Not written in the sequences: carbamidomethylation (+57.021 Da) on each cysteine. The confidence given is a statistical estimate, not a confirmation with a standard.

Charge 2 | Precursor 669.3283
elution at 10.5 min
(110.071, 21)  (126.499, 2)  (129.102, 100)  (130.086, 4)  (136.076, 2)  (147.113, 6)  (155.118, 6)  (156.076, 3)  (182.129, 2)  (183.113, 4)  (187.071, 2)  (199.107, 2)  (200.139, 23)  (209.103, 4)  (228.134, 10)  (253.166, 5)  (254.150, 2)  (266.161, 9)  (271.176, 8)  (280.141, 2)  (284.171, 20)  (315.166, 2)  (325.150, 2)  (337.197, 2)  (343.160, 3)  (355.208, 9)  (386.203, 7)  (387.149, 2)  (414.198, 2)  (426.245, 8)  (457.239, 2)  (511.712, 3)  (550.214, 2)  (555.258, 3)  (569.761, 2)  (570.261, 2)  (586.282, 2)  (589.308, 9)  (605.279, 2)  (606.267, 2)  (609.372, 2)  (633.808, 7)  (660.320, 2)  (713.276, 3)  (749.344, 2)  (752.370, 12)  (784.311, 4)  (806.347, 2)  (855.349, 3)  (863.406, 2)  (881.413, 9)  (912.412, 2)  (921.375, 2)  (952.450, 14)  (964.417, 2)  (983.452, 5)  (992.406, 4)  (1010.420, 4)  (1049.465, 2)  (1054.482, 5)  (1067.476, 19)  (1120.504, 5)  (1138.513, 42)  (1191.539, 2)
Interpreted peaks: Imm-H at 110.071, y1-H2O at 129.102, y1-NH3 at 130.086, Imm-Y at 136.076, y1 at 147.113, b2-H2O at 182.129, b2-NH3 at 183.113, int. AD at 187.071, b2 at 200.139, int. AH at 209.103, b3-H2O at 253.166, b3-NH3 at 254.150, y2-H2O at 266.161, b3 at 271.176, int. AAH at 280.141, y2 at 284.171, int. KAD at 315.166, y3-H2O at 337.197, y3 at 355.208, b4 at 386.203, int. ADAE at 387.149, y4 at 426.245, b5 at 457.239, y10++ at 569.761, y10++ 13C at 570.261, b6 at 586.282, y5 at 589.308, y11++ at 633.808, prec-H2O++ at 660.320, b7 at 749.344, y6 at 752.370, y7-H2O at 863.406, y7 at 881.413, b8 at 912.412, y8 at 952.450, b9 at 983.452, y9-H2O at 1049.465, b10 at 1054.482, y9 at 1067.476, y10-H2O at 1120.504, y10 at 1138.513, b11 at 1191.539
Sequences that fit:
  AKADAEYYAAHK	99%
Modified residues: none; Mass error: +0.7 ppm; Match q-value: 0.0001; Neutral mass: 1336.642 Da; Order not shown by the fragments: none

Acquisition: Taxon: Homo sapiens. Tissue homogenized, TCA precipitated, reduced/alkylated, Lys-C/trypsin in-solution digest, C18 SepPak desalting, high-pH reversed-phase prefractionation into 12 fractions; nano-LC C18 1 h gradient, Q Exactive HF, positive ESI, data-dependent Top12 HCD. The enzyme used for digestion was trypsin. Note that fragmentation was by HCD.